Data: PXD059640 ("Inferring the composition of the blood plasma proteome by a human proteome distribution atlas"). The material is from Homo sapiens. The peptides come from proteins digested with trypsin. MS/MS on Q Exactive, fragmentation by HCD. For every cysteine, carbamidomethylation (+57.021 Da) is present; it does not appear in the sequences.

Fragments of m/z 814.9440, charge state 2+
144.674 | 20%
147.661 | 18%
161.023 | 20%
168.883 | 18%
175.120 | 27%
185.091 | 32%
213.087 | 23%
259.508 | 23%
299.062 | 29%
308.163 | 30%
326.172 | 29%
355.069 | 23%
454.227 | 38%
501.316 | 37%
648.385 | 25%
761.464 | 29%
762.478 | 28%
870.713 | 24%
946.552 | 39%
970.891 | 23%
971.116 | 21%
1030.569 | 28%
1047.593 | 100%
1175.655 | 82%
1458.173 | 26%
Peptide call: DPLQQTGQLFGGLVR
Assignment confidence: confident, 99%
PTMs: none
Chemical formula: C72H117N21O22
Matched intensity: 65%
Cleavages seen: 9 of 14
Protein match: Band 3 anion transport protein (SLC4A1, P02730)
Location: 370-384
Species: Homo sapiens
Order not shown by the fragments: D1-P2, G7-Q8, G11-V14
Identified fragments:
144.674 | 20% ?
147.661 | 18% ?
161.023 | 20% ?
168.883 | 18% ?
175.120 | 27% y1
185.091 | 32% a2
213.087 | 23% b2
259.508 | 23% ?
299.062 | 29% ?
308.163 | 30% b3-H2O
326.172 | 29% b3
355.069 | 23% ?
454.227 | 38% b4
501.316 | 37% y5
648.385 | 25% y6
761.464 | 29% y7
762.478 | 28% ?
870.713 | 24% ?
946.552 | 39% y9
970.891 | 23% ?
971.116 | 21% ?
1030.569 | 28% y10-NH3
1047.593 | 100% y10
1175.655 | 82% y11
1458.173 | 26% ?